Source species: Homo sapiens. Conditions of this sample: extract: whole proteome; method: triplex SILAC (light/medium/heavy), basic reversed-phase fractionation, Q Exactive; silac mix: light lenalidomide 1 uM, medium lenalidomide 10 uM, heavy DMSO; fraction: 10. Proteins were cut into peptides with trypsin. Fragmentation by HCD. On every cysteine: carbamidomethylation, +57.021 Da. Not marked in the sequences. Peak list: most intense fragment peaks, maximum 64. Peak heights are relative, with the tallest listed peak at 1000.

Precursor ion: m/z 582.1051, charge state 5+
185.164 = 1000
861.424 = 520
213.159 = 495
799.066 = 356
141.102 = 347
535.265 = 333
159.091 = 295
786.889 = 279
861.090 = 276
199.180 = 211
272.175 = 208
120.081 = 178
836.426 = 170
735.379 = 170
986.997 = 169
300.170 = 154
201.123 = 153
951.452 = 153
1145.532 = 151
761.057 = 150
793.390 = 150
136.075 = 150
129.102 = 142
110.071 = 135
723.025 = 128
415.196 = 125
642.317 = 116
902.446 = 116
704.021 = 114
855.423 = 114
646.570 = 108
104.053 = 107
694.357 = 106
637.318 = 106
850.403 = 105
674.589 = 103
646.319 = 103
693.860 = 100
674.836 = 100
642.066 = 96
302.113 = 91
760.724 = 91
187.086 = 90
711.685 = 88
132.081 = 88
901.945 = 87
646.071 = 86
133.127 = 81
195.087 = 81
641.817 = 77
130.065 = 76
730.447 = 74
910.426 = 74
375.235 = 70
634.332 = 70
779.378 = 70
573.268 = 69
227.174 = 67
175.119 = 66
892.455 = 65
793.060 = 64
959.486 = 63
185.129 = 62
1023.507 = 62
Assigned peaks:
y1	175.119
y3	375.235
y4	535.265
y5	634.332
y6	735.379
y7	850.403
y8	951.452
y10	1145.532
y10^2+	573.268
y11^2+	637.318
y12^2+	693.860
y14^2+	786.889
y15^2+	836.426
y16^2+	901.945
y18^2+	986.997
y19^3+	704.021
y20^3+	723.025
y21^3+	760.724
y22^3+	799.066
y23^3+	861.090
b2	213.159
a2	185.164
internal-GH	195.087
internal-LL-CO	199.180
internal-TV	201.123
internal-LL	227.174
internal-LW-CO	272.175
internal-LW	300.170
internal-WD	302.113
internal-LWD	415.196
Imm-M	104.053
Imm-H	110.071
Imm-W	159.091
y12^2+ isotope	694.357
y21^3+ isotope	761.057
y23^3+ isotope	861.424
y16^2+ isotope	902.446
ID: VLLWDIGHGLMVGELKGHTDTVCSLR (99%)
Formula: C128H208N36O37S2
Calculated monoisotopic mass: 2905.4943 Da
Explained intensity: 71%
Bonds covered: 20 of 25
From protein: Transcription initiation factor TFIID subunit 5 (TAF5, Q15542)
Organism: Homo sapiens
Precursor neutral mass: 2905.489 Da
Order not fixed by the main ion series: V1-L2, G9-L10, G13-E14, G17-H18, S24-L25